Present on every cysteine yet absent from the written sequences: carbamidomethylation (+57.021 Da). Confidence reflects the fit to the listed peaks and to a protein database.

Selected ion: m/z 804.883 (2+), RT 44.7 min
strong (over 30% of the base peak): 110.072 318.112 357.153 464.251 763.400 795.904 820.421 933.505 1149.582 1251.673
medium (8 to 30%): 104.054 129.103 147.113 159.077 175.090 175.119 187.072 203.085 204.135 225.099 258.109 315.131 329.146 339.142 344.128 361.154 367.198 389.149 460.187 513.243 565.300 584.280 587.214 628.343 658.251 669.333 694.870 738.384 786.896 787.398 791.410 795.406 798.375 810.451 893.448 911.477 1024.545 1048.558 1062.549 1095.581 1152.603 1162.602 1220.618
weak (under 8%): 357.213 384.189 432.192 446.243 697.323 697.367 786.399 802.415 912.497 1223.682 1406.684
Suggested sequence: MADAASELGPTTPYGK (prob. 0.99)
Theoretical neutral mass: 1607.7501 Da
Source protein: Endophilin-B2 (SH3GLB2, Q9NR46)
Organism: Homo sapiens
Stretches of unproven order: M1-A2, P10-T11
Ions assigned:
  147.113 y_1
  204.135 y_2
  367.198 y_3
  464.251 y_4
  565.300 y_5
  763.400 y_7
  820.421 y_8
  933.505 y_9
  1062.549 y_10
  1149.582 y_11
  1220.618 y_12
  1406.684 y_14
  203.085 b_2
  318.112 b_3
  389.149 b_4
  460.187 b_5
  129.103 y_1-H2O
  446.243 y_4-H2O
  802.415 y_8-H2O
  658.251 b_7-H2O
  175.090 a_2
  361.154 a_4
  432.192 a_5
  159.077 internal AS
  187.072 internal AD
  258.109 internal ADA
  329.146 internal ADAA
  104.054 immonium M

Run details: Source organism: Homo sapiens. Sample details: material: bladder tissue; method: LC-MS/MS, Q Exactive HF. Fragmentation was done with HCD.